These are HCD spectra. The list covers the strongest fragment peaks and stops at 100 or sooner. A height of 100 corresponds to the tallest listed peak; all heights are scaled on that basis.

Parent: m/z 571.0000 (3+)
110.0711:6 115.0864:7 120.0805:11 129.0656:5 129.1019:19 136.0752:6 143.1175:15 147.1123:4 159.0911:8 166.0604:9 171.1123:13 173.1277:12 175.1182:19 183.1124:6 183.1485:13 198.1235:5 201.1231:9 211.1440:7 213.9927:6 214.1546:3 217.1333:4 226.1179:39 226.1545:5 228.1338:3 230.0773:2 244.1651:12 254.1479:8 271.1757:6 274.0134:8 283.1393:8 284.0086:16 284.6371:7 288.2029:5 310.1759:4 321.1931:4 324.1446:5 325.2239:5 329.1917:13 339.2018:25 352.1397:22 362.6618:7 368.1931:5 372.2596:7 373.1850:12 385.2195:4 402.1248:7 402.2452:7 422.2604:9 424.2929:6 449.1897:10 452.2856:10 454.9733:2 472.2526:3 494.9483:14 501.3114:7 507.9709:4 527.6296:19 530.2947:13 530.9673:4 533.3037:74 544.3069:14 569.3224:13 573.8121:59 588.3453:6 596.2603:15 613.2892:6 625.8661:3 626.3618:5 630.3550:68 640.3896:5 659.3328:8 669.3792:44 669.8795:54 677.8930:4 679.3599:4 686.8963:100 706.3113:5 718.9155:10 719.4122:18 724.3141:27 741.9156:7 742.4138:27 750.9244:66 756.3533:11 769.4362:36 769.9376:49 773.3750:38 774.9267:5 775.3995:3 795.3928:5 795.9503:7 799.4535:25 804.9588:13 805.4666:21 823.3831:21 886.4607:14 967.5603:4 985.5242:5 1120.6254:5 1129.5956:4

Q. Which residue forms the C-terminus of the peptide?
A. Alanine (A)

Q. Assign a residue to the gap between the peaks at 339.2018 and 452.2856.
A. With a residue mass of 113.0841, leucine or isoleucine (L/I) matches the gap of 113.0838.

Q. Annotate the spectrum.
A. 422.2604: y8++, 530.2947: y10++ +SE, 573.8121: y11++ +S, 630.3550: y12++ +L, 686.8963: y13++ +L, 750.9244: y14++ +Q, 799.4535: y15++ +P, 533.3037: y15+++, 211.1440: b2 +LP, 339.2018: b3 +Q, 452.2856: b4 +L, 719.4122: b13++, 1129.5956: y11-NH3, 677.8930: y13-H2O++, 741.9156: y14-H2O++, 742.4138: y14-NH3++, 321.1931: b3-H2O, 183.1485: a2, 424.2929: a4

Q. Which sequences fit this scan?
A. LPQLLSSESVNLRIAA
Confidence: fairly confident
Next best: none found